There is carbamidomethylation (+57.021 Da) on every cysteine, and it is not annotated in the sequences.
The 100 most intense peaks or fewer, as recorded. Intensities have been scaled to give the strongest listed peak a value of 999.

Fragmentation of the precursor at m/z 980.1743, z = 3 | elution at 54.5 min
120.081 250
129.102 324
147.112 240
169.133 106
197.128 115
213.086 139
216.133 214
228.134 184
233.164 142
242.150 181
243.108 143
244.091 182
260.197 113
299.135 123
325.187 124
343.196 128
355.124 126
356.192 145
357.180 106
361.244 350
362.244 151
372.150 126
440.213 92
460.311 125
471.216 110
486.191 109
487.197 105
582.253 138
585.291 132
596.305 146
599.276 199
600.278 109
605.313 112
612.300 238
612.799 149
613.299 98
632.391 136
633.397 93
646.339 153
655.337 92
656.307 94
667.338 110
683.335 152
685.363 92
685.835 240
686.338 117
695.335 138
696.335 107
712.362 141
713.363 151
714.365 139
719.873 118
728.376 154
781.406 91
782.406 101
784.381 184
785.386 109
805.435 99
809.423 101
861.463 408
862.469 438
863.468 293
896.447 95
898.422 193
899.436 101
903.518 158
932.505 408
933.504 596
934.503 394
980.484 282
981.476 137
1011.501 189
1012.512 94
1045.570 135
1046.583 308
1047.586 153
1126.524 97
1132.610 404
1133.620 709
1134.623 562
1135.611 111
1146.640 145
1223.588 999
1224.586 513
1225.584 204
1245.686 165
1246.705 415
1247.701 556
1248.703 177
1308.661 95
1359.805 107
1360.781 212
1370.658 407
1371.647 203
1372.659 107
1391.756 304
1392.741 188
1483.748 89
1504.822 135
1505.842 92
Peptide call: SKAPNSPVAGQATVFIFPDLNTGNTTYK [0.99]
Modified residues: none
Theoretical neutral mass: 2937.4872 Da
Explained intensity: 34%
Backbone bonds with an ion: 13 of 27
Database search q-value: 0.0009
Neutral mass: 2937.501 Da
Order not fixed by the main ion series: S1-K2, A3-S6, P7-V8, A9-T13, V14-F15, G23-Y27
Assigned peaks: 120.081 imm F; 129.102 y1-18; 147.112 y1; 216.133 b2; 228.134 int VAG; 299.135 int PNS; 325.187 int PVAG; 356.192 int VAGQ; 440.213 int PDLN; 585.291 b6; 596.305 b13-18(2+); 605.313 b13(2+); 612.300 y11(2+); 612.799 y11(2+) iso1; 613.299 y11(2+) iso2; 646.339 b14-17(2+); 683.335 y6; 685.835 y12(2+); 686.338 y12(2+) iso1; 719.873 b15-17(2+); 728.376 b15(2+); 781.406 b8; 784.381 y7; 785.386 y7 iso1; 898.422 y8; 1011.501 y9; 1012.512 y9 iso1; 1126.524 y10; 1223.588 y11; 1224.586 y11 iso1; 1225.584 y11 iso2; 1370.658 y12; 1483.748 y13

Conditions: The sample was digested using trypsin. How were the spectra acquired? On Q Exactive, using HCD.